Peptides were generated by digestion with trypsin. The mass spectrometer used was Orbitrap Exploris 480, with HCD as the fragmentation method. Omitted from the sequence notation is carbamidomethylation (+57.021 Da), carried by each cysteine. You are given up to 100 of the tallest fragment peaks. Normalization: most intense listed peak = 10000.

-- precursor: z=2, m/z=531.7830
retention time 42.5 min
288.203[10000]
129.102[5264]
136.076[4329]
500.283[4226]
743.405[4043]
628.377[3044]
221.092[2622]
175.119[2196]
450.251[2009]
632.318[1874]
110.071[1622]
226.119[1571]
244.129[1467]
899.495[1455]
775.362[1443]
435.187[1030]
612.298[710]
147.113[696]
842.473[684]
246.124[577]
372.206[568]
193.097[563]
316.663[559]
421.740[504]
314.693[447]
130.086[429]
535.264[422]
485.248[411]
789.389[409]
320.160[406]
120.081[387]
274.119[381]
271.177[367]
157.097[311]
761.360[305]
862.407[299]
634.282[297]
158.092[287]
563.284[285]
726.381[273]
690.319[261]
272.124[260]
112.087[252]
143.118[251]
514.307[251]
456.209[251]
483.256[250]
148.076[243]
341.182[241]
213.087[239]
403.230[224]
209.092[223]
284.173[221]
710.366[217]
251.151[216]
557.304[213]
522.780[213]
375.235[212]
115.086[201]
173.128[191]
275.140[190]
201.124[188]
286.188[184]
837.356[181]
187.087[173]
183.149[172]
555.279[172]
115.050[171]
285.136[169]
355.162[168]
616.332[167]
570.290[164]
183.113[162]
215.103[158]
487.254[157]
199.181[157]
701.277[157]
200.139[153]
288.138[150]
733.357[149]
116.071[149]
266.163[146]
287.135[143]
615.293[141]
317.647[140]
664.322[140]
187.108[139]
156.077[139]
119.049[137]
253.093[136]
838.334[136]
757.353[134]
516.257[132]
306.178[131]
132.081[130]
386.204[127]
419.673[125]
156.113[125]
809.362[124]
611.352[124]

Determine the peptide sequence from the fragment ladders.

With a charge of 2+, the precursor at m/z 531.7830 amounts to 1061.551 Da as a neutral molecule.

Start at 19.018 (water plus a proton) and follow the y series from the C-terminus:
y1 175.119: +156.101 = R
y2 288.203: +113.084 = L/I
y3 403.230: +115.027 = D
y4 500.283: +97.053 = P
y5 628.377: +128.094 = K
y6 743.405: +115.028 = D
y7 842.473: +99.068 = V
y8 899.495: +57.022 = G
MH+ exceeds the last y ion by 163.06, corresponding to Y

b ladder as read from the N-terminus, with a proton (1.007) as the base:
b2 221.092: +220.085 = a gap, perhaps G + Y
b3 320.160: +99.068 = V
b4 435.187: +115.027 = D
b5 563.284: +128.097 = K
b7 775.362: +212.078 = a gap, perhaps D + P
The gap from the last b ion to the whole peptide (MH+, less water) is 269.19, which corresponds to a gap, perhaps L/I + R

The peptide in the match is YGVDKPDLR, at 1061.551 Da by calculation. The ladders do not distinguish L from I.

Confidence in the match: very strong, 99%
Interpreted peaks:
112.087	immonium R-NH3
129.102	int. GV-CO
136.076	immonium Y
157.097	int. GV
158.092	y(1)-NH3
175.119	y(1)
187.108	int. VD-CO
193.097	a(2)
213.087	int. PD
215.103	int. VD
221.092	b(2)
244.129	int. DK
271.177	y(2)-NH3
272.124	int. GVD
288.203	y(2)
306.178	y(5)-NH3^2
314.693	y(5)^2
320.160	b(3)
341.182	int. DKP
372.206	y(6)^2
386.204	y(3)-NH3
403.230	y(3)
421.740	y(7)^2
435.187	b(4)
450.251	y(8)^2
456.209	int. DKPD
483.256	y(4)-NH3
500.283	y(4)
522.780	precursor-H2O^2
563.284	b(5)
611.352	y(5)-NH3
628.377	y(5)
726.381	y(6)-NH3
743.405	y(6)
757.353	b(7)-H2O
775.362	b(7)
842.473	y(7)
899.495	y(8)